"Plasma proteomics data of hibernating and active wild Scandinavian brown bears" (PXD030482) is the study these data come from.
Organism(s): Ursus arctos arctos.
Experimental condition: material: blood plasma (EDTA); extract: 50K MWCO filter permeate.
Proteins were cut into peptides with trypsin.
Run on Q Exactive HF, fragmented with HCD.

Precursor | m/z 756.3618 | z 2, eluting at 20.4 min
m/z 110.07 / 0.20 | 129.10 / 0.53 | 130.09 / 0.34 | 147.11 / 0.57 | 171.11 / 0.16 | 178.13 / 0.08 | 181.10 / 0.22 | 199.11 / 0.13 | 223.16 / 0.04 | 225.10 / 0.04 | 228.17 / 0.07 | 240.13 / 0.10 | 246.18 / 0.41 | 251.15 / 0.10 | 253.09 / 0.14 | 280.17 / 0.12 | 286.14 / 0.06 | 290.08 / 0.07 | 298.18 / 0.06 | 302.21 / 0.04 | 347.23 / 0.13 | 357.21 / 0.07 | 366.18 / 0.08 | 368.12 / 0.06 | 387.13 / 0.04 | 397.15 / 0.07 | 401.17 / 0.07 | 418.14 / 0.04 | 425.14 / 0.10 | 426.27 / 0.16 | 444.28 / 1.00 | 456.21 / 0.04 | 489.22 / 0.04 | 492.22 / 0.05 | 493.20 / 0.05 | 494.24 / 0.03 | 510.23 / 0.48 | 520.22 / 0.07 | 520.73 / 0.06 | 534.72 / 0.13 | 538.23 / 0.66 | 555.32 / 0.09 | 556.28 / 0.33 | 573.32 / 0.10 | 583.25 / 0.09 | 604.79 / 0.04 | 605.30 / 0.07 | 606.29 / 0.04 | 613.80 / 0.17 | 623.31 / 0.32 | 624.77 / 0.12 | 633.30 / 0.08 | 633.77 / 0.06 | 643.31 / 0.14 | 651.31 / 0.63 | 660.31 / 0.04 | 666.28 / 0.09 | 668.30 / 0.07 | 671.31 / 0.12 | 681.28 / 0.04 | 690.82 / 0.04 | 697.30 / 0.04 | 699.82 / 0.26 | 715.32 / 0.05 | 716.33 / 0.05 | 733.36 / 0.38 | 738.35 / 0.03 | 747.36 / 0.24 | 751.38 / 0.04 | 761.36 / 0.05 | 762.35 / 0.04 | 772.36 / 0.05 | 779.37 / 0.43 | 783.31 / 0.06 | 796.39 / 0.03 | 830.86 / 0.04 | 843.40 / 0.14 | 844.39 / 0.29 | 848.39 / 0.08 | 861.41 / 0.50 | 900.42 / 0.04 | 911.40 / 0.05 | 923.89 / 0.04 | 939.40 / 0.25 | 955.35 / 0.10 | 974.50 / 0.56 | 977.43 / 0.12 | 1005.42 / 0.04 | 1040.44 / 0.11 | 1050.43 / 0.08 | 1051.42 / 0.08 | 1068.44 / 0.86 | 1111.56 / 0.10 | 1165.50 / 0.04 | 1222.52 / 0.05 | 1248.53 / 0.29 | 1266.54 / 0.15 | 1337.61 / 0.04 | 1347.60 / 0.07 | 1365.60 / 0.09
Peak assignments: {"110.07": "imm(H)", "129.10": "y1-H2O", "130.09": "y1-NH3", "147.11": "y1", "171.11": "b2", "181.10": "internal PT-H2O", "199.11": "internal PT", "223.16": "internal HL-CO", "225.10": "internal DH-CO", "228.17": "y2-H2O", "246.18": "y2", "251.15": "internal HL", "253.09": "internal DH", "280.17": "internal PTV-H2O", "286.14": "b3", "290.08": "internal C[+57.0215]E", "298.18": "internal PTV", "347.23": "y3", "366.18": "internal DHL", "368.12": "internal DDH", "387.13": "internal C[+57.0215]EP", "401.17": "b4", "418.14": "internal QC[+57.0215]E", "425.14": "internal GDDH", "426.27": "y4-H2O", "444.28": "y4", "494.24": "internal DHLQ", "510.23": "a5", "520.22": "b5-H2O", "534.72": "b9^2", "538.23": "b5", "555.32": "y5-H2O", "556.28": "y9^2", "573.32": "y5", "583.25": "b10^2", "604.79": "y10-H2O^2", "613.80": "y10^2", "623.31": "a6", "624.77": "b11-H2O^2", "633.30": "b6-H2O", "633.77": "b11^2", "651.31": "b6", "671.31": "y11^2", "690.82": "y12-H2O^2", "699.82": "y12^2", "716.33": "y6-NH3", "733.36": "y6", "747.36": "prec-H2O^2", "751.38": "a7", "761.36": "b7-H2O", "779.37": "b7", "843.40": "y7-H2O", "844.39": "y7-NH3", "861.41": "y7", "911.40": "a8", "939.40": "b8", "974.50": "y8", "1040.44": "a9", "1050.43": "b9-H2O", "1051.42": "b9-NH3", "1068.44": "b9", "1111.56": "y9", "1165.50": "b10", "1248.53": "b11-H2O", "1266.54": "b11", "1337.61": "a12", "1347.60": "b12-H2O", "1365.60": "b12"}
Top hit: LGDDHLQC[+57.0215]EPTVK (0.99)
Modifications: carbamidomethylation on C8 | Share of listed intensity explained: 88% | Backbone bonds with an ion: 12 of 12 | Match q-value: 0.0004 | Measured neutral mass: 1510.709 Da